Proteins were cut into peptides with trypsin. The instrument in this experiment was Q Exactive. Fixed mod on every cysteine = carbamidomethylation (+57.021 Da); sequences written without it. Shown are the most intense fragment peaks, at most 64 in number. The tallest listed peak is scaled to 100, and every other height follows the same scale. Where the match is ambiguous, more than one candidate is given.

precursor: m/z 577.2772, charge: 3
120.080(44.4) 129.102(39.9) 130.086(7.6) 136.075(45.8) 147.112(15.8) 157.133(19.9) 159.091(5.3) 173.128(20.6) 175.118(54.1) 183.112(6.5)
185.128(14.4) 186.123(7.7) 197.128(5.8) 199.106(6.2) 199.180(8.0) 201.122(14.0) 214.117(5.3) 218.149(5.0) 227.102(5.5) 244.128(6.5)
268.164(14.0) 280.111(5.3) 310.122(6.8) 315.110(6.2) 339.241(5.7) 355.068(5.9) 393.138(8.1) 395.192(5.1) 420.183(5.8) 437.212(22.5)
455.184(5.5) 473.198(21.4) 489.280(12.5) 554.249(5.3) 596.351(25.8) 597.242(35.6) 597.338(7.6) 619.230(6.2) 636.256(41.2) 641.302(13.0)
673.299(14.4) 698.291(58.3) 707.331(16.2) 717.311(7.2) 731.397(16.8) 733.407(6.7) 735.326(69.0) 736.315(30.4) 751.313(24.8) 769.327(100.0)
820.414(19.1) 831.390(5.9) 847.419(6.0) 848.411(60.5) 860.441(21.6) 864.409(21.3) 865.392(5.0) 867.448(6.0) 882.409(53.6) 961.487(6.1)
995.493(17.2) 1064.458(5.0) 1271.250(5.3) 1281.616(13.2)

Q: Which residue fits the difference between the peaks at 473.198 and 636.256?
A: For a gap of 163.058, the match is tyrosine (Y), with residue mass 163.063.

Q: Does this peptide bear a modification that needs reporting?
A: Nope.

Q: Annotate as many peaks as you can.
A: 175.118 is y1 +R, 437.212 is y3 +FD, 597.242 is y4 +C, 698.291 is y5 +T, 769.327 is y6 +A, 882.409 is y7 +I, 995.493 is y8 +I, 244.128 is b2 +KD, 473.198 is b4 +ND, 636.256 is b5 +Y, 735.326 is b6 +V, 848.411 is b7 +I, 961.487 is b8 +I, 420.183 is y3-NH3, 751.313 is y6-H2O, 227.102 is b2-NH3, 455.184 is b4-H2O, 619.230 is b5-NH3, 310.122 is b5-NH3++, 717.311 is b6-H2O, 831.390 is b7-NH3, 707.331 is a6, 820.414 is a7, 157.133 is int(IA-CO), 185.128 is int(IA), 393.138 is int(NDY), 120.080 is imm F, 136.075 is imm Y

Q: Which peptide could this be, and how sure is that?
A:
- KDNDYVIIATCFDR - 99%

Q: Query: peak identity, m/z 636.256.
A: m/z 636.256 is identified as b5, representing the first 5 residues (KDNDY), charge 1+.

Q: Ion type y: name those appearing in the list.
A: y1, y3, y4, y5, y6, y7 and y8.

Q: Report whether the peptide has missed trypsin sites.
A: 1, located after K1.

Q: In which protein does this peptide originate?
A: UspA domain-containing protein (MEDL_33617, A0A8S3SU36), residues 32 to 45; it is shared, with other genes numbering 1.